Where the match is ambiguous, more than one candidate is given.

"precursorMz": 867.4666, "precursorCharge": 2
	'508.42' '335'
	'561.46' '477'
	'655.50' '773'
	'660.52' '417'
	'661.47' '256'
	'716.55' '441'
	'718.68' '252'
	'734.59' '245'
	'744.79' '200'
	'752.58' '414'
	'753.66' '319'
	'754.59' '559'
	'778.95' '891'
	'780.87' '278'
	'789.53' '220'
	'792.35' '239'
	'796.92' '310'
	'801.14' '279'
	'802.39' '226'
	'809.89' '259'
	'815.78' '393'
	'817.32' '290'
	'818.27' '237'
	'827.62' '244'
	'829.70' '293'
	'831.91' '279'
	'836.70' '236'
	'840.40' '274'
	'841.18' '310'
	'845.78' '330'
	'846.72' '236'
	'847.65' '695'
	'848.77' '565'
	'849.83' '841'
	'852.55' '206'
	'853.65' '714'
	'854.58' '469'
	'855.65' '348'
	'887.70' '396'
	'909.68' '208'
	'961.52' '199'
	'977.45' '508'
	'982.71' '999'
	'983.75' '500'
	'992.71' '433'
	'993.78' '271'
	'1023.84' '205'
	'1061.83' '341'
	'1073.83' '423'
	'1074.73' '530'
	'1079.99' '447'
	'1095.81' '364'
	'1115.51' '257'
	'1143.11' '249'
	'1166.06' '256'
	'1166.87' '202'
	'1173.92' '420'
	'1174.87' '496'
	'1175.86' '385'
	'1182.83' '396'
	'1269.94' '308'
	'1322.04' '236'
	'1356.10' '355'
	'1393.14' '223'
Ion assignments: 561.46 (y5+), 660.52 (y6+ +V), 887.70 (y8+ +NI), 1073.83 (y9+ +W), 1174.87 (y10+ +T), 847.65 (b7+), 961.52 (b8+ +N), 1074.73 (b9+ +I), 1173.92 (b10+ +V), 744.79 (y13-H2O++), 801.14 (y14-H2O++), 829.70 (b7-H2O+), 1175.86 (y10+ iso1)
Likeliest peptide: DLIAFTWNIVTVEGR
Match probability: 0.99
Next best: -
Modifications: none
Calculated monoisotopic mass: 1732.9148 Da
Precursor error: +2.2 ppm
Intensity explained: 22%
Backbone bonds with an ion: 6 of 14
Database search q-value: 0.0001
Measured neutral mass: 1732.919 Da
Residues the ladder does not order: D1-F5, T11-R15

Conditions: In terms of species, the sample is from Selaginella moellendorffii. Experimental condition: run type: fraction series; material: green tissue; extract: native protein extract, size exclusion chromatography; fraction: SEC fraction 26. Proteolysis: trypsin. The mass spectrometer was Orbitrap Fusion Lumos. Low-resolution MS/MS; allow 0.5 m/z on fragment masses.